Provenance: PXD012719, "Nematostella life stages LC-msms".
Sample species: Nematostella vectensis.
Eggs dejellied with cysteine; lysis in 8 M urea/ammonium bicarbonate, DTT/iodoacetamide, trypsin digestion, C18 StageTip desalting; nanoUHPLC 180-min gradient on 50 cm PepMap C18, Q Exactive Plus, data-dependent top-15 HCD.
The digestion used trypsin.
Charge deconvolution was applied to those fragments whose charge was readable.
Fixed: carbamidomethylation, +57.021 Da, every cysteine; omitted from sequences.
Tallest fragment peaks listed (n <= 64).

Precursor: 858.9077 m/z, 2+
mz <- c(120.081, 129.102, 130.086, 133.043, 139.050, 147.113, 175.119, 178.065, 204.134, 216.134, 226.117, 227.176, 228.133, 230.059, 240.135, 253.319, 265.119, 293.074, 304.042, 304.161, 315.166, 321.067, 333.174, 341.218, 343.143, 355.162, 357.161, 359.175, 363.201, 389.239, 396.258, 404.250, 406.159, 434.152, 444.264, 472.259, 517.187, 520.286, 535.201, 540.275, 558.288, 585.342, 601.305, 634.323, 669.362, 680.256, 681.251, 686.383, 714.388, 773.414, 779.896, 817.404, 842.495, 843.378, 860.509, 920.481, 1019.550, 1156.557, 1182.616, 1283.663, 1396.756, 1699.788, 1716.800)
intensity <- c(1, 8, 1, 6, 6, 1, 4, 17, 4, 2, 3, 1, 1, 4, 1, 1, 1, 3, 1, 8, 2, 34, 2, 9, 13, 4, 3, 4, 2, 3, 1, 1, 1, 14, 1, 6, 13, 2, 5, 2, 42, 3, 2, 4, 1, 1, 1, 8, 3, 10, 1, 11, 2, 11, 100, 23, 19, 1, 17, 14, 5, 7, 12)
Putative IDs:
#1 CCLTYVFSKPQEGK (very high)
Modifications: only the fixed ones
Chemical formula: C75H117N19O23S2
Precursor mass error: -0.2 ppm
Share of listed intensity explained: 53%
Cleavages seen: 11 of 13
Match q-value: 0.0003
Measured neutral mass: 1715.801 Da
What each peak is: 120.08 is imm F, 129.10 is y1-H2O, 130.09 is y1-NH3, 133.04 is a1, 147.11 is y1, 204.13 is y2, 216.13 is int SK, 226.12 is int PQ, 265.12 is int TY, 293.07 is a2, 315.17 is y3-H2O, 321.07 is b2, 333.17 is y3, 355.16 is int PQE, 363.20 is int FSK, 406.16 is a3, 434.15 is b3, 517.19 is b4-H2O, 535.20 is b4, 540.28 is y5-H2O, 558.29 is y5, 669.36 is y6-NH3, 680.26 is b5-H2O, 686.38 is y6, 773.41 is y7, 920.48 is y8, 1019.55 is y9, 1182.62 is y10, 1283.66 is y11, 1396.76 is y12, 1716.80 is precursor